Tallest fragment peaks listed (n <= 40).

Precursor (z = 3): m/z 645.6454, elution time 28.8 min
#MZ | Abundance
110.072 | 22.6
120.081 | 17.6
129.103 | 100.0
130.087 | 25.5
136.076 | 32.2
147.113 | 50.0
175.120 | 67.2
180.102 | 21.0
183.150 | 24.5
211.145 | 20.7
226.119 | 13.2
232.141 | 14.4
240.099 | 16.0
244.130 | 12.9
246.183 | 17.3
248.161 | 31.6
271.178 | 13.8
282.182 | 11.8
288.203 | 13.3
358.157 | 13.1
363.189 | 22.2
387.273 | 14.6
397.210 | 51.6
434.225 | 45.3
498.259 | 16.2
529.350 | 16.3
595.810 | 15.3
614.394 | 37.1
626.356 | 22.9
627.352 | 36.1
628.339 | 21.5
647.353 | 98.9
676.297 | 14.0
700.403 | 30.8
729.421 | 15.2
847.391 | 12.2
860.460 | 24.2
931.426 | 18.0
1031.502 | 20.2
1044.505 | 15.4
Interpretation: QQADYIIQQADADKDGR [0.60]
Marked peaks:
mz,ion
136.076,imm(Y)
175.120,y1
232.141,y2
240.099,b2-NH3
847.391,y8

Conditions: Digestion protease: trypsin. Which fragmentation method? HCD.